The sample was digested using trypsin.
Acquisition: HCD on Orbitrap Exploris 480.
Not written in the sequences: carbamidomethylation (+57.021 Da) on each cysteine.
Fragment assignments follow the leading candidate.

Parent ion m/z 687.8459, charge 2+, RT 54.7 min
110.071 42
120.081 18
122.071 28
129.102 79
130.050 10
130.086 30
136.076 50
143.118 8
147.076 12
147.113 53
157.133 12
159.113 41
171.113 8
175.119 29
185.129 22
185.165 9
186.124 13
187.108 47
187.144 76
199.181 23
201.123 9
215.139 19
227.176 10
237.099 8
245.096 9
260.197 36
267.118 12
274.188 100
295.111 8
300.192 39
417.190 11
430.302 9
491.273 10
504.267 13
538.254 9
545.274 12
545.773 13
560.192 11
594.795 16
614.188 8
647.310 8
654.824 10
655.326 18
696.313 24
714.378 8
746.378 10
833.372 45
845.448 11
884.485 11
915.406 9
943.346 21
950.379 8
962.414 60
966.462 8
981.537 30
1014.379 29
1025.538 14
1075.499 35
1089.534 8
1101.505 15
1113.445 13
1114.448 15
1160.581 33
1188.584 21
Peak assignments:
- 110.071: immonium H
- 120.081: immonium F
- 159.113: a2
- 175.119: y1
- 187.108: b2
- 274.188: y2
- 300.192: b3
- 417.190: y6 2+
- 538.254: y8 2+
- 560.192: internal HCFD
- 594.795: y9 2+
- 696.313: y5
- 833.372: y6
- 962.414: y7
- 1075.499: y8
- 1101.505: b9
- 1188.584: y9
Candidate: SVLIEHCFDVR
Estimated probability: 99%
Molecular formula: C60H95N17O18S; Calculated mass: 1373.6762 Da; Share of listed intensity explained: 39%; Cleavages seen: 7 of 10